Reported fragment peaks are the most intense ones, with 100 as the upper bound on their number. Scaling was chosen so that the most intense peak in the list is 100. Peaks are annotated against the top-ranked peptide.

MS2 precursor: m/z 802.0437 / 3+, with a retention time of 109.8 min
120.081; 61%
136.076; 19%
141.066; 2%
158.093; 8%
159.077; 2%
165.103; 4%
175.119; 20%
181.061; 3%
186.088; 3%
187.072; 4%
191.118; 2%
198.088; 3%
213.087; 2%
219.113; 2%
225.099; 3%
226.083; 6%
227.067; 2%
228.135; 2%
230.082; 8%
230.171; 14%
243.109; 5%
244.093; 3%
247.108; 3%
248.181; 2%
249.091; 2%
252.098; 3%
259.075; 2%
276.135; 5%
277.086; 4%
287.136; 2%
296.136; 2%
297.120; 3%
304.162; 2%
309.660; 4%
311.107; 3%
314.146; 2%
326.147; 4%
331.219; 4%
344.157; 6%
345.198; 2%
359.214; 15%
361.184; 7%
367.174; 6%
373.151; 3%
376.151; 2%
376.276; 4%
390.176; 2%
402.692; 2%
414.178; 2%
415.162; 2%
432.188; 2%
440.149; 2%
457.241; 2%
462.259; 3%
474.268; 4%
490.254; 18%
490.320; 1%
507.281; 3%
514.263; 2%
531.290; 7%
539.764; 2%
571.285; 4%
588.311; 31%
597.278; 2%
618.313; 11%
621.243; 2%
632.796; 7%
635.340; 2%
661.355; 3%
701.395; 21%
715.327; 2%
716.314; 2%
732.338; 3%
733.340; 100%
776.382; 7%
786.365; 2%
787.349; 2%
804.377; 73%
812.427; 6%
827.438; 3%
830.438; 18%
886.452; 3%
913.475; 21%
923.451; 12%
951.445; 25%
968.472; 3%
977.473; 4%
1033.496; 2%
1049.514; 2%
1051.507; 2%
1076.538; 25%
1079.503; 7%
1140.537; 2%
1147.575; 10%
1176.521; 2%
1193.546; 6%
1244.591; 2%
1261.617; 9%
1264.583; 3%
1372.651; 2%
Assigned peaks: b4+ at 733.340; b5+ at 804.377; immonium F at 120.081; y6+ at 588.311; b6+ at 951.445; y10-CH4SO+ at 1076.538; y7+ at 701.395; y9-CH4SO+ at 913.475; y1+ at 175.119; immonium Y at 136.076; b2+ at 490.254; y8+ at 830.438; b1+ at 359.214; tag ion at 230.171; a6+ at 923.451; b3+ at 618.313; y11-CH4SO+ at 1147.575; y12-CH4SO+ at 1261.617; y1-NH3+ at 158.093; y5+ at 531.290; y3+ at 361.184; b7+ at 1079.503; a5+ at 776.382; b8+ at 1193.546; y3-NH3+ at 344.157; y8-H2O+ at 812.427; int(FQ) at 276.135; int(QN) at 243.109; a1+ at 331.219; int(M(ox)E) at 277.086; int(DA) at 187.072; y6-NH3+ at 571.285; y9+ at 977.473; y4+ at 474.268; int(NA) at 186.088; a2+ at 462.259; int(YM(ox)) at 311.107; b9+ at 1264.583; int(QD) at 244.093; int(AF) at 219.113; int(QNA) at 314.146; int(LGG) at 228.135; a7+ at 1051.507; int(M(ox)E-H2O) at 259.075; int(FQN) at 390.176; int(YM(ox)E) at 440.149; b5-NH3+ at 787.349; b4-NH3+ at 716.314; b8-NH3+ at 1176.521; y10+ at 1140.537; int(AF-CO) at 191.118; b4-H2O+ at 715.327; b5-H2O+ at 786.365; y2-NH3+ at 287.136; int(DA-CO) at 159.077; int(M(ox)E-CO) at 249.091; y2+ at 304.162; y4-NH3+ at 457.241; y5-NH3+ at 514.263
Call: (tmt)-EMQDAFQNAYM(ox)ELGGLGER
Conf.: almost certain
Other contenders: none found
Calculated monoisotopic mass: 2403.1038 Da
Cleavages seen: 18 of 18
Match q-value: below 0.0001
Taxon: Mus musculus
Measured neutral mass: 2403.109 Da

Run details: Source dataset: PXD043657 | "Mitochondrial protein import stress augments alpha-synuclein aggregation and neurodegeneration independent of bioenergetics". The sample analysed here came from Mus musculus. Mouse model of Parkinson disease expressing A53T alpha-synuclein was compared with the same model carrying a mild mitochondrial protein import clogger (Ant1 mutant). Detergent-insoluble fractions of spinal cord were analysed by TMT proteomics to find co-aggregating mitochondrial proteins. The sample: material: spinal cord, Triton X-100 insoluble fraction; extract: 0.5% Triton X-100 insoluble fraction. Proteolytic enzyme: trypsin. Which instrument? Orbitrap Fusion Lumos.